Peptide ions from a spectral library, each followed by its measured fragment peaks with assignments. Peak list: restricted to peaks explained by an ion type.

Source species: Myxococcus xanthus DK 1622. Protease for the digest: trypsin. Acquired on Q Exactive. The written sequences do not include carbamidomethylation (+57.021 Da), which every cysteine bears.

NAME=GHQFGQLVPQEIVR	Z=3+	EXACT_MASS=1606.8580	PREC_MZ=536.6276
Ion m/z | height | Annotation
:--- | :--- | :---
120.081 | 12 | immonium F
169.134 | 4 | internal VP-CO
175.119 | 19 | y1+
186.087 | 4 | internal GQ
195.088 | 5 | b2+
197.129 | 4 | internal VP
226.119 | 9 | internal PQ
323.146 | 9 | b3+
355.161 | 8 | internal PQE
371.216 | 20 | y6++
387.271 | 4 | y3+
468.245 | 4 | internal PQEI
470.215 | 5 | b4+
516.315 | 9 | y4+
527.233 | 4 | b5+
644.376 | 10 | y5+
655.294 | 26 | b6+
724.398 | 4 | y6-NH3+
740.386 | 5 | a7+
741.425 | 100 | y6+
768.379 | 23 | b7+
How sure: 99%

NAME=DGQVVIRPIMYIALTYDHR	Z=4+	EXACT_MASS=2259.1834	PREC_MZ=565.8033
Ion m/z | height | Annotation
:--- | :--- | :---
173.056 | 22 | b2+
175.119 | 41 | y1+
283.105 | 19 | b3-H2O+
301.115 | 38 | b3+
312.178 | 100 | y2+
337.154 | 8 | y5-H2O++
400.182 | 9 | b4+
427.205 | 8 | y3+
590.267 | 32 | y4+
691.316 | 60 | y5+
804.403 | 29 | y6+
875.436 | 59 | y7+
1109.606 | 8 | b10+
1272.670 | 10 | b11+
How sure: 85%
Not ruled out: DGQVVIRPIM(ox)FIALTYDHR (10%)